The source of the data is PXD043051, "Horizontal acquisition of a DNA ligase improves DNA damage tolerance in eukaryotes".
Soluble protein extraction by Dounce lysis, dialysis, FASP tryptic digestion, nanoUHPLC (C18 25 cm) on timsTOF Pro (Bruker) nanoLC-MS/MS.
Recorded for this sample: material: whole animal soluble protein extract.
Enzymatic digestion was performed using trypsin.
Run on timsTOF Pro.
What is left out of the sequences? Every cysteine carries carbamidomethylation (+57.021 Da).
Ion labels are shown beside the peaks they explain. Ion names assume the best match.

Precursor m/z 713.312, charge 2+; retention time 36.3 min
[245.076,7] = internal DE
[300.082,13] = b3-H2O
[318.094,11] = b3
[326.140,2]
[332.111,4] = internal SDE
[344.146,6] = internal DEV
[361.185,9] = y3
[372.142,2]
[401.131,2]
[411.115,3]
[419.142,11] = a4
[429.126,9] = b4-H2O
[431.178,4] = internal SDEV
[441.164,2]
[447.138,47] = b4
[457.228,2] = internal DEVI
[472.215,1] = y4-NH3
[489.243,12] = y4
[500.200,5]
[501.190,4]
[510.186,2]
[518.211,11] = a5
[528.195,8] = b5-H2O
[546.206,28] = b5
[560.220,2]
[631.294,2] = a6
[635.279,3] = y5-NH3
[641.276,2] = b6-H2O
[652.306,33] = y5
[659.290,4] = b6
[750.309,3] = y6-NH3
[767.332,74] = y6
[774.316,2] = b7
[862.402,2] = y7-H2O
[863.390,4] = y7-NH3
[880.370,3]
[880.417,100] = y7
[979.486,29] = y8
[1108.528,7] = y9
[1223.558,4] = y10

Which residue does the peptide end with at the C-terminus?
Arginine, written R.

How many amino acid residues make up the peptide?
Residues: 12.

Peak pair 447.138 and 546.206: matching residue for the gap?
Here the gap is 99.068, a match for valine (V) with its residue mass of 99.068.

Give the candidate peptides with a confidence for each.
{"DSDEVIDYQGER": "99%"}

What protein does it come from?
Protein disulfide-isomerase (XAT740_LOCUS10350, A0A814CVK1, Adineta ricciae), residues 473 to 484 (not unique: other genes encoding it, 2).

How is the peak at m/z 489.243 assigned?
Peak at m/z 489.243, assigned y4: the last 4 residues (QGER), charge 1+.

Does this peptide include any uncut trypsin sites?
No missed cleavages.